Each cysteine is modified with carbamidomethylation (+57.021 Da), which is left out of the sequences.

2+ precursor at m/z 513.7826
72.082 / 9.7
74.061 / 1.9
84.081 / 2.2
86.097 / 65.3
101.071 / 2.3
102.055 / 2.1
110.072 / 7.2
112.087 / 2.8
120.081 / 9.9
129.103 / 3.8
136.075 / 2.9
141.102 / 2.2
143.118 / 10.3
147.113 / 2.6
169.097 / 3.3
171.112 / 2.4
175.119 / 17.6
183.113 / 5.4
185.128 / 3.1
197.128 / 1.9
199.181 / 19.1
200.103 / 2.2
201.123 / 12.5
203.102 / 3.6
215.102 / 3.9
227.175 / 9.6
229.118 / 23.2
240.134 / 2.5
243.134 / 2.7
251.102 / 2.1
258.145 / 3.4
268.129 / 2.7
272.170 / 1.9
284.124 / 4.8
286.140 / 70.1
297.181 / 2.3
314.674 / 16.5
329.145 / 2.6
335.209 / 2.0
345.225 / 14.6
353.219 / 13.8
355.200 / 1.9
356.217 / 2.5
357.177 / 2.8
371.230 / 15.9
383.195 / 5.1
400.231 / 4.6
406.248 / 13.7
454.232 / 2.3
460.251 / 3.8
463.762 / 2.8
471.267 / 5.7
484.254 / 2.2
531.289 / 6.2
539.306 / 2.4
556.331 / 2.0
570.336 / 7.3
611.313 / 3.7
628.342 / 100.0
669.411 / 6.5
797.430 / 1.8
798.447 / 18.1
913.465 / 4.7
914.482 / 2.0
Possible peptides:
1) LDGLPADVAR [0.99]
PTMs: none
Calculated mass: 1025.5506 Da
Precursor error: +0.1 ppm
Explained intensity: 69%
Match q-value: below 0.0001
Source protein: Precorrin-8X methylmutase (Precorrin isomerase) (cobH, Q0RNA8)
Species: Frankia alni
Observed mass: 1025.551 Da
Residues whose order the peaks leave open: L1-D2, V8-A9
Fragment assignments:
72.082: Imm-V
86.097: Imm-L/I
112.087: Imm-R-17
141.102: internal-PA-28
143.118: internal-GL-28
169.097: internal-PA
171.112: internal-GL
175.119: y1
201.123: a2
215.102: internal-DV
229.118: b2
258.145: a3
268.129: b3-18
284.124: internal-PAD
286.140: b3
314.674: y6^2+
345.225: y3
357.177: internal-ADVA
383.195: internal-DGLP
454.232: internal-PADVA
460.251: y4
531.289: y5
611.313: y6-17
628.342: y6
798.447: y8
Probable co-eluting peptide: LLEVVAPQR, 2+, precursor 512.81. Ions: b2 227.175, b3 356.217, y3 400.231, y4 471.267, y5 570.336

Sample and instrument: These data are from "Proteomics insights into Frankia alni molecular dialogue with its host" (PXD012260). This one is from Frankia alni ACN14a. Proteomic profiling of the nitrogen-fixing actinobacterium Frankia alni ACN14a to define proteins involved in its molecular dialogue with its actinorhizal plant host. Sample details: strain: ACN14a. The sample was digested using trypsin. The mass spectrometer was Q Exactive.